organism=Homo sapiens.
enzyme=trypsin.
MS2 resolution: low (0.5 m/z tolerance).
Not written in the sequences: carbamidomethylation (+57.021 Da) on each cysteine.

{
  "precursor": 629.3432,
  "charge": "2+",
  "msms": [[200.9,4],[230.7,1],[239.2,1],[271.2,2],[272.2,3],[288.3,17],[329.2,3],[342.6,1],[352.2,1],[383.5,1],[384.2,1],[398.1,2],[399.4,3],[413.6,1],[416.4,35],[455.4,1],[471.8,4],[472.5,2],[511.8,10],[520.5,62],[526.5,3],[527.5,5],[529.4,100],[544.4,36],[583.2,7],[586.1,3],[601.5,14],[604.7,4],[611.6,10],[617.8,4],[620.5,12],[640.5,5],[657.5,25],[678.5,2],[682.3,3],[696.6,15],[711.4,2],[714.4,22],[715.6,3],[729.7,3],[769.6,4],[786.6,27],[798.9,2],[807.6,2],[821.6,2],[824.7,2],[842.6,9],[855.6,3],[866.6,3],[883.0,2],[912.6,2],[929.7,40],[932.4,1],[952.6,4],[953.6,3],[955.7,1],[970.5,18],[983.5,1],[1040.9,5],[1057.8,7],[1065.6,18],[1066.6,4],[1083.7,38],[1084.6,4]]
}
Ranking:
#1 SIQE[Methyl]ELQQLR, good, 90%
Calculated monoisotopic mass: 1256.6725 Da | Share of listed intensity explained: 83% | Bonds covered: 9 of 9 | From protein: Plectin (PLEC, Q15149) | Taxon: Homo sapiens | Stretches of unproven order: none
Peaks accounted for: y(2) 288.3 | y(3)-17 399.4 | y(3) 416.4 | b(4) 472.5 | y(8)-18(2+) 520.5 | y(4)-18 526.5 | y(4)-17 527.5 | y(8)(2+) 529.4 | y(4) 544.4 | y(9)(2+) 586.1 | b(5) 601.5 | p-18(2+) 620.5 | y(5)-17 640.5 | y(5) 657.5 | b(6)-18 696.6 | b(6) 714.4 | y(6)-17 769.6 | y(6) 786.6 | b(7)-18 824.7 | b(7) 842.6 | y(7)-17 912.6 | y(7) 929.7 | b(8)-18 952.6 | b(8) 970.5 | y(8) 1057.8 | b(9)-18 1065.6 | b(9) 1083.7 | b(9)+i 1084.6